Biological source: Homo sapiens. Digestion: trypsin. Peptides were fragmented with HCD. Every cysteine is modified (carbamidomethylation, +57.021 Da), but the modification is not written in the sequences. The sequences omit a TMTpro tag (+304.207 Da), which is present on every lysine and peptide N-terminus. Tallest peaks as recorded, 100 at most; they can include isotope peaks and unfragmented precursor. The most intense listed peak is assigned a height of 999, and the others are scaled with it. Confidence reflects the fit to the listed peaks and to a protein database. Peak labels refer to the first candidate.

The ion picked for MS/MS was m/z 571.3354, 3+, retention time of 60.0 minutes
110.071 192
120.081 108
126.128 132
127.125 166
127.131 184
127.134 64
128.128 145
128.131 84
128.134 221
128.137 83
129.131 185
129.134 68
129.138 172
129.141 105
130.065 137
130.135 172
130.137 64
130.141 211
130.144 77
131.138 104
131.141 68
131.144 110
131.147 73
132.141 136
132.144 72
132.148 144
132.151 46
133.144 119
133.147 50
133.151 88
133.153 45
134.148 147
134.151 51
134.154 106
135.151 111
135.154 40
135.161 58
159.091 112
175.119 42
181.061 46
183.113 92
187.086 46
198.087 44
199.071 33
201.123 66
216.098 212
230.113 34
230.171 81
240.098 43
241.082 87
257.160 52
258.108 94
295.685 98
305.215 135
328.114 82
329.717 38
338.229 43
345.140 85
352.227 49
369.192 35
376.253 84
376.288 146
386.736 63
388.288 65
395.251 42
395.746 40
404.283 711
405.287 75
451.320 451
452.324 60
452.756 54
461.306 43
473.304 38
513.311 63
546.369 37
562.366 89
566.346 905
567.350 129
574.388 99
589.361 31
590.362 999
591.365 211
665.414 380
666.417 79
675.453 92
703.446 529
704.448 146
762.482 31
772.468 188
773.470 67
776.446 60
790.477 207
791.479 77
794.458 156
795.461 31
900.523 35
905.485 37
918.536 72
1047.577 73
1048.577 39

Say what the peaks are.
126.128 [reporter], 127.125 [reporter], 127.131 [reporter], 127.134 [reporter], 128.128 [reporter], 128.131 [reporter], 128.134 [reporter], 128.137 [reporter], 129.131 [reporter], 129.134 [reporter], 129.138 [reporter], 129.141 [reporter], 130.135 [reporter], 130.137 [reporter], 130.141 [reporter], 130.144 [reporter], 131.138 [reporter], 131.141 [reporter], 131.144 [reporter], 131.147 [reporter], 132.141 [reporter], 132.144 [reporter], 132.148 [reporter], 132.151 [reporter], 133.144 [reporter], 133.147 [reporter], 133.151 [reporter], 133.153 [reporter], 134.148 [reporter], 134.151 [reporter], 134.154 [reporter], 135.151 [reporter], 135.154 [reporter], 135.161 [reporter], 159.091 [W immonium], 183.113 [internal LS-H2O], 198.087 [internal SQ-H2O], 201.123 [internal LS], 216.098 [internal SQ], 230.113 [internal QE-CO], 240.098 [internal QE-H2O], 258.108 [internal QE], 305.215 [cleaved tag], 345.140 [internal SQE], 376.288 [a1], 404.283 [b1], 405.287 [b1 iso1], 451.320 [y1], 452.324 [y1 iso1], 452.756 [y5-H2O++], 562.366 [a2], 566.346 [y2], 567.350 [y2 iso1], 590.362 [b2], 591.365 [b2 iso1], 665.414 [y3], 666.417 [y3 iso1], 675.453 [a3], 703.446 [b3], 704.448 [b3 iso1], 762.482 [a4], 772.468 [b4-H2O], 773.470 [b4-H2O iso1], 776.446 [y4-H2O], 790.477 [b4], 791.479 [b4 iso1], 794.458 [y4], 795.461 [y4 iso1], 900.523 [b5-H2O], 905.485 [y5-NH3], 918.536 [b5], 1047.577 [b6], 1048.577 [b6 iso1]

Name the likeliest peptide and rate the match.
VWLSQEVDK
Assignment confidence: 0.99

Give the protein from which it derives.
Sperm-associated antigen 5 (SPAG5, Q96R06), residues 1113 to 1121.

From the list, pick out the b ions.
b1, b2, b3, b4, b5 and b6.

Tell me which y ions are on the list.
y1, y2, y3 and y4.